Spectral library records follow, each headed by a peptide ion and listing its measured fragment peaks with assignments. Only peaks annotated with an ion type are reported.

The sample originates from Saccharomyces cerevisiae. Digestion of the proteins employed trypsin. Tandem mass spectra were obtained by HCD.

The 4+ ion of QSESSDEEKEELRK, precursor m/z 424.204
101.072 22 a1
102.055 100 imm E
129.103 55 y1-H2O
130.087 9 y1-NH3
147.077 15 internal SS-CO
147.114 8 y1
157.062 13 internal SS-H2O
175.073 12 internal SS
189.088 28 internal SE-CO
198.089 17 b2-H2O
199.072 37 b2-NH3
203.068 8 internal SD
208.654 12 y3 2+
217.083 21 internal SE
241.083 5 internal EE-H2O
245.077 16 internal DE
259.096 6 internal EE
264.170 5 y4-H2O 2+
273.174 5 y4 2+
303.215 12 y2
327.132 13 b3-H2O
328.693 5 y5-H2O 2+
337.699 6 y5 2+
392.539 7 y9 3+
393.230 7 y6-NH3 2+
401.744 20 y6 2+
414.163 17 b4-H2O
416.298 23 y3
419.706 7 p-H2O 4+
421.550 7 y10 3+
450.558 10 y11 3+
457.261 32 y7-H2O 2+
466.267 22 y7 2+
521.782 49 y8-H2O 2+
530.786 23 y8 2+
545.343 27 y4
579.294 17 y9-H2O 2+
588.302 65 y9 2+
616.226 10 b6-H2O
622.812 10 y10-H2O 2+
623.319 11 y10-H2O 2+ iso1
631.818 44 y10 2+
656.374 11 y5-H2O
666.826 7 y11-NH3 2+
674.386 57 y5
675.334 29 y11 2+
730.852 5 y12-H2O 2+
731.356 5 y12-H2O 2+ iso1
802.480 23 y6
931.534 10 y7
Certainty: confident, 99%

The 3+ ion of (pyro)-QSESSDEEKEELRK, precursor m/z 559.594
102.055 100 imm E
129.103 40 y1-H2O
171.077 58 a2
181.062 11 b2-H2O
199.072 46 b2
310.104 10 b3-H2O
328.118 12 b3
401.747 7 y6 2+
416.299 18 y3
457.762 9 y7-NH3 2+
466.265 8 y7 2+
522.283 14 y8-NH3 2+
545.347 8 y4
631.819 15 y10 2+
674.389 15 y5
Certainty: confident, 99%